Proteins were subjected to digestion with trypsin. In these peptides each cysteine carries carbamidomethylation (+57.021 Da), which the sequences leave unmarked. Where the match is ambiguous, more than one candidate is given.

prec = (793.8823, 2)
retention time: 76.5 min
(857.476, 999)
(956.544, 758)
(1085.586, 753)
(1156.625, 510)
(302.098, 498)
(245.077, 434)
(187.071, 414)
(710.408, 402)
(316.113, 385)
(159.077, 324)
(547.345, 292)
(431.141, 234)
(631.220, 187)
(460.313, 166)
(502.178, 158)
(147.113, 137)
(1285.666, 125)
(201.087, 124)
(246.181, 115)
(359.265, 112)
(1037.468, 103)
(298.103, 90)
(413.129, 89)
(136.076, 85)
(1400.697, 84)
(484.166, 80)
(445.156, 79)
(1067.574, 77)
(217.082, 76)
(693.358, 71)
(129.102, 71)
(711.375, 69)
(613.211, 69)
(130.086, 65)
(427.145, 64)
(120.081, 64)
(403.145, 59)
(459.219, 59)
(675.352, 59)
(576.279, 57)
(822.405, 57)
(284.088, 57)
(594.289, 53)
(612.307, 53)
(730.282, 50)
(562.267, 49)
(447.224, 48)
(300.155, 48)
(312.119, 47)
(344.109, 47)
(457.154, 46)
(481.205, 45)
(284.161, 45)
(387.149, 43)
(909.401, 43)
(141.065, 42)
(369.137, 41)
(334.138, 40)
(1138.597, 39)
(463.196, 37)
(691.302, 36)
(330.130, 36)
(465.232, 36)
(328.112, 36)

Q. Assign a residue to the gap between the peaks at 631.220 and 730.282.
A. Gap of 99.062 observed, consistent with residue mass 99.068 for valine (V).

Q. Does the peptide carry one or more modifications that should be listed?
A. No, none to report.

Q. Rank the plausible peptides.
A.
1) DADEAEVFYSTLVK | near certain

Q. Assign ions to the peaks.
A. 857.476 is y7, 956.544 is y8, 1085.586 is y9, 1156.625 is y10, 302.098 is b3, 245.077 is int DE, 187.071 is b2, 710.408 is y6, 316.113 is int ADE, 159.077 is a2, 547.345 is y5, 431.141 is b4, 631.220 is b6, 460.313 is y4, 502.178 is b5, 147.113 is y1, 1285.666 is y11, 201.087 is int EA, 246.181 is y2, 359.265 is y3, 298.103 is int ADE-H2O, 413.129 is b4-H2O, 136.076 is imm Y, 1400.697 is y12, 484.166 is b5-H2O, 445.156 is int DEAE, 1067.574 is y9-H2O, 217.082 is int DE-CO, 129.102 is y1-H2O, 613.211 is b6-H2O, 130.086 is y1-NH3, 120.081 is imm F, 403.145 is a4, 284.088 is b3-H2O, 730.282 is b7, 447.224 is int AEVF, 300.155 is int AEV, 312.119 is int EAE-H2O, 387.149 is int ADEA, 330.130 is int EAE, 465.232 is int YSTL

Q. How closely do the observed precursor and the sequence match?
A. From the calculated m/z, 793.8829, an error of -0.7 ppm follows.

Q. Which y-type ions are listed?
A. y1, y2, y3, y4, y5, y6, y7, y8, y9, y10, y11 and y12.

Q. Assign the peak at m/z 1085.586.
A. m/z 1085.586 is identified as y9, representing the last 9 residues (EVFYSTLVK), charge 1+.